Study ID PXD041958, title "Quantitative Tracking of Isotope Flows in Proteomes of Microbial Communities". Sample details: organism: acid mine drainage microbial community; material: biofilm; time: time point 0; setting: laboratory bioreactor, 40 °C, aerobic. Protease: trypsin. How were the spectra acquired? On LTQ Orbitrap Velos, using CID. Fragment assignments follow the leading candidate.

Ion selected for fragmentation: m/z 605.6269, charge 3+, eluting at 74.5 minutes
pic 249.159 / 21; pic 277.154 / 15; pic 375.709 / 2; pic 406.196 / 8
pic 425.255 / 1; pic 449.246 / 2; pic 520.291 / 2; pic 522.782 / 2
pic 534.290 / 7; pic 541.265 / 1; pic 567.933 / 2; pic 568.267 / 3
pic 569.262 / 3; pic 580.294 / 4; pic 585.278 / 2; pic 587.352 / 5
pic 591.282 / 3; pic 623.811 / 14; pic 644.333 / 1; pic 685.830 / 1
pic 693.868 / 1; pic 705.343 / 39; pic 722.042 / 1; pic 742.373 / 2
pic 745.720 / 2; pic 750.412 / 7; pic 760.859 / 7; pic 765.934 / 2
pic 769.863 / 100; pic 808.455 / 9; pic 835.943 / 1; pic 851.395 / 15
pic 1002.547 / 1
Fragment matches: {"y9^2+": 449.25, "y10^2+": 522.78, "y11^2+": 580.29, "y12^2+": 623.81, "y13^2+": 705.34, "y14^2+": 769.86, "y15^2+": 851.40, "y15^3+": 567.93, "b2": 277.15, "b3": 406.20, "b4": 569.26, "y14-H2O^2+": 760.86, "a2": 249.16, "a4": 541.27, "y15^3+ M+1": 568.27}
Best match: IYEYSDFSGAIGHLSR, probable
Calculated monoisotopic mass: 1813.8635 Da
Error: -2.6 ppm
Intensity explained: 82%